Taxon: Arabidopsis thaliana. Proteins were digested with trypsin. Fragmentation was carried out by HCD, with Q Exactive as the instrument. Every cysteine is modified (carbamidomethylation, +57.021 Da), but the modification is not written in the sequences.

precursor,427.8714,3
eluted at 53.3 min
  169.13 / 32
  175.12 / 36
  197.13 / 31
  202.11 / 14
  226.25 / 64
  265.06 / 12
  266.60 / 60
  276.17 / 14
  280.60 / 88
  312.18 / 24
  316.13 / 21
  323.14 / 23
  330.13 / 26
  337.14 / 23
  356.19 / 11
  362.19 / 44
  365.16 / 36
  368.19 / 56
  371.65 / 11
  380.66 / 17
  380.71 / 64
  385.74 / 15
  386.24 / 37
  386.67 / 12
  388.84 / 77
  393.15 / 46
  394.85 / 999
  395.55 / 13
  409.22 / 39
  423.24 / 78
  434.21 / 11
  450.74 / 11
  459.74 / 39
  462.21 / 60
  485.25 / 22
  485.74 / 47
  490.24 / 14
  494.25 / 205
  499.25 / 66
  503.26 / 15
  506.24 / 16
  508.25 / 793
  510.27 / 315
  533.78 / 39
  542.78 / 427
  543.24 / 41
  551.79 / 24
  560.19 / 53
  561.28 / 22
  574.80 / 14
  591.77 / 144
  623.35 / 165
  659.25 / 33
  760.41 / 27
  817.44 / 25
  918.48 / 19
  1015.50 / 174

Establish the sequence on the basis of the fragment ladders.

The precursor at m/z 427.8714 with charge 3+ has a neutral mass of 1280.592 Da.

y series, C-terminal residue first, counted from water plus a proton (19.018):
y1 175.12: +156.10 = R
y2 276.17: +101.05 = T
y3 423.24: +147.07 = F
y4 510.27: +87.03 = S
y5 623.35: +113.08 = L/I
y6 760.41: +137.06 = H
y7 817.44: +57.03 = G
y8 918.48: +101.04 = T
From the last y ion to the intact peptide (MH+): 363.12 = a gap, left open

Take a proton (1.007) as the start and read the b series from the N-terminus:
b2 197.13: +196.12 = maybe P + V; order not shown
b ion 659.25: +462.12 = a gap, left open

Between the cleavages of b 197.13 and y 918.48, by the precursor mass: 167.00 = S(+79.97)

That gives [gap 196.12]S(+79.97)TGHLSFTR; these steps do not settle the rest. Mass does not tell L from I, so L stands for either.

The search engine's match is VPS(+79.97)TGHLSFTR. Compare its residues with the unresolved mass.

VP accounts for the 196.12 gap (calc. 196.121).
Total: 1280.591 Da calculated, 1280.592 Da from the precursor.

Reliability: probable, 95%
Identified fragments: a2 (169.13); y1 (175.12); b2 (197.13); y2 (276.17); y5(2+) (312.18); b6(2+) (330.13); y6(2+) (380.71); b7(2+) (386.67); y10(3+) (394.85); y7(2+) (409.22); y3 (423.24); y8-H2O(2+) (450.74); y8(2+) (459.74); int(HLSF) (485.25); y9-H3PO4(2+) (494.25); y4 (510.27); y10-H3PO4(2+) (542.78); y9(2+) (543.24); int(PS(+79.97)TGH) (560.19); b6-H3PO4 (561.28); y10(2+) (591.77); y5 (623.35); b6 (659.25); y6 (760.41); y7 (817.44); y8 (918.48)